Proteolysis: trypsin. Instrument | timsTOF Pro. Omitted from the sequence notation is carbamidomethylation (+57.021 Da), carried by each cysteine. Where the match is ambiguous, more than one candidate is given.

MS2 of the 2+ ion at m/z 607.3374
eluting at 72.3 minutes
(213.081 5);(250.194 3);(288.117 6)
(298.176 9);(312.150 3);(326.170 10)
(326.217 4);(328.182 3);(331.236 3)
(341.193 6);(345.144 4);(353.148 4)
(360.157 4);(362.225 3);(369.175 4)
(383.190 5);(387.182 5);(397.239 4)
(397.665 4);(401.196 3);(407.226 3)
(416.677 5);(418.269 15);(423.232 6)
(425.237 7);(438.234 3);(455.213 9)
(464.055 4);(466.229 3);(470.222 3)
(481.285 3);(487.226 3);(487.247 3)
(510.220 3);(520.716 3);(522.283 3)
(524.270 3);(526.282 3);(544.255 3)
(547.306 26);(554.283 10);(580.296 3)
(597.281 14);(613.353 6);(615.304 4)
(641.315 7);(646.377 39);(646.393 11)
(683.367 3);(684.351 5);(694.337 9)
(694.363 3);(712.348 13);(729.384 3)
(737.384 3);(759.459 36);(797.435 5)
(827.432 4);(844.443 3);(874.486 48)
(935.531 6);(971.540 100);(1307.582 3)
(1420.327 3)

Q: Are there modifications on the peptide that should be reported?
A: None.

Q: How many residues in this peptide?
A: 11 amino acid residues.

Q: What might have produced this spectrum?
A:
1) ELPDLVESALK: firm, 99%

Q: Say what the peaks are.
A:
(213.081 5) ?;(250.194 3) ?;(288.117 6) internal-ESA
(298.176 9) ?;(312.150 3) ?;(326.170 10) internal-LPD
(326.217 4) ?;(328.182 3) ?;(331.236 3) y3
(341.193 6) ?;(345.144 4) ?;(353.148 4) ?
(360.157 4) ?;(362.225 3) ?;(369.175 4) ?
(383.190 5) ?;(387.182 5) ?;(397.239 4) ?
(397.665 4) ?;(401.196 3) ?;(407.226 3) ?
(416.677 5) ?;(418.269 15) y4;(423.232 6) ?
(425.237 7) internal-PDLV;(438.234 3) ?;(455.213 9) b4
(464.055 4) ?;(466.229 3) ?;(470.222 3) ?
(481.285 3) ?;(487.226 3) ?;(487.247 3) ?
(510.220 3) ?;(520.716 3) ?;(522.283 3) ?
(524.270 3) ?;(526.282 3) ?;(544.255 3) ?
(547.306 26) y5;(554.283 10) internal-PDLVE;(580.296 3) ?
(597.281 14) ?;(613.353 6) ?;(615.304 4) ?
(641.315 7) internal-PDLVES;(646.377 39) y6;(646.393 11) ?
(683.367 3) ?;(684.351 5) ?;(694.337 9) ?
(694.363 3) ?;(712.348 13) ?;(729.384 3) ?
(737.384 3) ?;(759.459 36) y7;(797.435 5) ?
(827.432 4) ?;(844.443 3) ?;(874.486 48) y8
(935.531 6) ?;(971.540 100) y9;(1307.582 3) ?
(1420.327 3) ?